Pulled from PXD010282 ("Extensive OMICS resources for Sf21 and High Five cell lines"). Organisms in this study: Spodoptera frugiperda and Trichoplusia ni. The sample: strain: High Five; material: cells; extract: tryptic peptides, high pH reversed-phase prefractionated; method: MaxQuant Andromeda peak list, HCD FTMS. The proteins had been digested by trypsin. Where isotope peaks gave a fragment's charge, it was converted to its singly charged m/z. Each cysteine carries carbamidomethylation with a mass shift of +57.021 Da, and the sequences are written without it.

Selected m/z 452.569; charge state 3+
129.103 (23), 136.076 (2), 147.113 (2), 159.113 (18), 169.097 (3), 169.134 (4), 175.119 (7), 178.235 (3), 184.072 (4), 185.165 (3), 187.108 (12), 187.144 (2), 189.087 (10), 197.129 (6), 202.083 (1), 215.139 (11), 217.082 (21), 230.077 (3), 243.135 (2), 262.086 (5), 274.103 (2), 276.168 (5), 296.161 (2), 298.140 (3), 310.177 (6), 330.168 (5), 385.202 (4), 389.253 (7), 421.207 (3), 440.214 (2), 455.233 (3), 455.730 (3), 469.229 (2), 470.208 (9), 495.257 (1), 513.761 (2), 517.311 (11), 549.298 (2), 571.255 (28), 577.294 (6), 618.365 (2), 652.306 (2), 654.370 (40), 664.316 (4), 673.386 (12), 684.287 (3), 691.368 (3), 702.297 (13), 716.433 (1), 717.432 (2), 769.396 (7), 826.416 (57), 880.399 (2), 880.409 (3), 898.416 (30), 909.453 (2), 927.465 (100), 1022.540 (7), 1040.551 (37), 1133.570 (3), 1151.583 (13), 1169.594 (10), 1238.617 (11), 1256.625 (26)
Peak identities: y1 (175.119) | y2 (276.168) | y3 (389.253) | y4 (517.311) | y5 (654.370) | y6 (769.396) | y6^2+ (385.202) | y7 (826.416) | y8 (927.465) | y9 (1040.551) | y10 (1169.594) | y11 (1256.625) | b2 (187.108) | y8-H2O (909.453) | y8-H2O^2+ (455.233) | y9-H2O (1022.540) | y10-H2O (1151.583) | y11-H2O (1238.617) | b2-H2O (169.097) | b3-H2O (298.140) | a2 (159.113) | int(LT-CO) (187.144) | int(SE-CO) (189.087) | int(LT-H2O) (197.129) | int(LT) (215.139) | int(SE) (217.082) | int(EL) (243.135) | int(TGD) (274.103) | int(SEL) (330.168)
Peptide call: VSELTGDHQLTR (prob. 0.99)
Modifications: none; Elemental formula: C56H94N18O21; Calculated monoisotopic mass: 1354.6841 Da; Share of listed intensity explained: 69%; Backbone bonds with an ion: 11 of 11; Order taken from the database: none